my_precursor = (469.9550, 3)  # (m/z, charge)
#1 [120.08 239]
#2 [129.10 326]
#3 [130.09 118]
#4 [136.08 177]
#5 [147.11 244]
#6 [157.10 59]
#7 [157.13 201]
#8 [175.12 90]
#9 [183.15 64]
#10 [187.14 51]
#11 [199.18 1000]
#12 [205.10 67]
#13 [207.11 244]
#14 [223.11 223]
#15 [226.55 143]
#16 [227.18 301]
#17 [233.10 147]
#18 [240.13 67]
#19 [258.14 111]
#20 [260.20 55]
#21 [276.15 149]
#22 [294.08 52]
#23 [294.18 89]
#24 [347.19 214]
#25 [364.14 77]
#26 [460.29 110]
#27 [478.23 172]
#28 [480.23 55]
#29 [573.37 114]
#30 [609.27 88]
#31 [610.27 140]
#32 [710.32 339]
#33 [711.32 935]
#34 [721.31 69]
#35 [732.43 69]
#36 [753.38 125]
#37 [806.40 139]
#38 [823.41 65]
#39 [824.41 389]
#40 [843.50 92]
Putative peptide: M[+15.9949]LHVKPILTIAR, probability 0.80; or anything else, probability 0.20
Peaks accounted for:
m/z 175.12: y1 +R
m/z 460.29: y4 +TIA
m/z 573.37: y5 +L
Apparently also in the isolation window: ILTMMAEK/2 at m/z 468.75, with y1 147.11, b2 227.18, y2 276.15, y3 347.19, y4 478.23, y5 609.27, y6 710.32, y7 823.41

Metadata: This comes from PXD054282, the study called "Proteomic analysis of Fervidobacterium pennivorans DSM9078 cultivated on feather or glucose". Species sampled: Fervidobacterium pennivorans DSM 9078. Experimental condition: strain: DSM 9078; genome: CP003260. The digestion used trypsin. Spectrometer: Orbitrap Exploris 480.